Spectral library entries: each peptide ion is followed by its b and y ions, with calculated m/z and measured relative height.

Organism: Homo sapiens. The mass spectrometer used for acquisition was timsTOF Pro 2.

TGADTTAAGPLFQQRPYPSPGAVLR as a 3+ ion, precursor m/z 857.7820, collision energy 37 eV
345.140|497(b4)  446.188|440(b5)  528.795|575(y10²⁺)  547.236|673(b6)  606.846|357(y11²⁺)
618.273|539(b7)  689.310|611(b8)  734.905|502(y13²⁺)  746.332|285(b9)  758.381|502(b15²⁺)
796.468|274(y8)  808.439|352(y14²⁺)  843.384|300(b10)  864.981|300(y15²⁺)  913.507|999(y16²⁺)
942.018|704(y17²⁺)  956.468|336(b11)  977.536|751(y18²⁺)  1013.055|445(y19²⁺)  1056.584|336(y10)
1063.579|383(y20²⁺)  1103.537|104(b12)  1114.103|274(y21²⁺)  1171.616|280(y22²⁺)  1199.114|109(b24²⁺)
1207.135|326(y23²⁺)

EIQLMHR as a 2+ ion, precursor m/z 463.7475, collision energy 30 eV
312.178|416(y2)  371.193|407(b3)  443.218|638(y3)  556.302|999(y4)  615.317|731(b5)
684.361|796(y5)  752.376|435(b6)  797.445|842(y6)

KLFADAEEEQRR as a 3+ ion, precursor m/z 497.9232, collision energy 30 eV
230.143|18(y3²⁺)  242.186|54(b2)  294.664|93(y4²⁺)  359.186|77(y5²⁺)  389.255|53(b3)
423.707|40(y6²⁺)  459.225|305(y7²⁺)  459.279|127(y3)  460.292|38(b4)  516.739|123(y8²⁺)
517.245|50(b9²⁺)  552.257|566(y9²⁺)  575.319|62(b5)  588.321|43(y4)  625.792|999(y10²⁺)
646.356|39(b6)  659.325|15(b11²⁺)  682.334|686(y11²⁺)  717.364|56(y5)  775.398|73(b7)
846.406|44(y6)  904.441|54(b8)  917.444|63(y7)  1032.470|48(y8)  1033.484|34(b9)
1103.508|7(y9)  1161.542|45(b10)

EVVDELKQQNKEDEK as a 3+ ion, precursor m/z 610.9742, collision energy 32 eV
276.155|329(y2)  328.187|197(b3)  391.182|478(y3)  509.744|999(y8²⁺)  520.225|265(y4)
535.280|425(b9²⁺)  572.256|92(b5)  573.791|602(y9²⁺)  630.333|329(y10²⁺)  648.320|269(y5)
694.854|554(y11²⁺)  720.870|365(b12²⁺)  752.368|931(y12²⁺)  762.363|293(y6)  778.384|345(b13²⁺)
801.902|405(y13²⁺)  851.436|389(y14²⁺)  890.421|193(y7)  941.494|36(b8)  1018.480|333(y8)
1069.552|209(b9)  1183.595|100(b10)

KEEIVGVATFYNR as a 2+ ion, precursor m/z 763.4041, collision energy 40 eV
452.225|513(y3)  500.271|828(b4)  599.294|513(y4)  599.340|280(b5)  656.361|979(b6)
700.341|178(y5)  755.430|719(b7)  771.378|958(y6)  826.467|773(b8)  870.447|397(y7)
927.468|999(y8)  1026.537|287(y9)  1139.621|431(y10)  1268.663|513(y11)  1397.706|431(y12)

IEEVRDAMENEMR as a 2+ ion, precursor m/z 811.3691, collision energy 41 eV
372.177|410(b3)  549.245|999(y4)  627.346|579(b5)  678.288|862(y5)  742.373|915(b6)
809.328|442(y6)  813.410|389(b7)  944.451|568(b8)  995.392|789(y8)  1073.493|421(b9)
1187.536|463(b10)  1316.579|568(b11)  1447.619|662(b12)